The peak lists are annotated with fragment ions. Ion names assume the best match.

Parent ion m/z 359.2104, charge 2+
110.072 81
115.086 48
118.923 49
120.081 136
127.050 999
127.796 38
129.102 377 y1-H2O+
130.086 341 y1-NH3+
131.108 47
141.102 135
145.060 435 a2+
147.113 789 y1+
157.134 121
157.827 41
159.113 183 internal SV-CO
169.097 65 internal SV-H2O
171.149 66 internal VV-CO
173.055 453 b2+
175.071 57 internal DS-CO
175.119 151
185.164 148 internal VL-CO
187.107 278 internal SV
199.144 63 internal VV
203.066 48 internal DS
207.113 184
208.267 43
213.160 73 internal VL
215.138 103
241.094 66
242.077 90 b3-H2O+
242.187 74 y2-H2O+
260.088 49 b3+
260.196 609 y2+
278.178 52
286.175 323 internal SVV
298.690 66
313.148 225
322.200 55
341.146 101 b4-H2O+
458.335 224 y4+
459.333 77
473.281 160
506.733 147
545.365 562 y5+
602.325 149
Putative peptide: GDSVVLK
Estimated probability: 0.90
Mods: none | Chemical formula: C31H56N8O11 | Monoisotopic mass: 716.4069 Da | Error: -0.8 ppm | Matched intensity: 63% | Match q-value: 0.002 | Measured neutral mass: 716.406 Da

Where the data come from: Species listed for the study: Homo sapiens and Mus musculus. Conditions of this sample: strain: C57BL/6; material: cerebellum; genotype: Sacs knockout; extract: whole tissue lysate (8 M urea); method: Orbitrap Exploris 480. The sample was digested using trypsin. Fragmentation | HCD.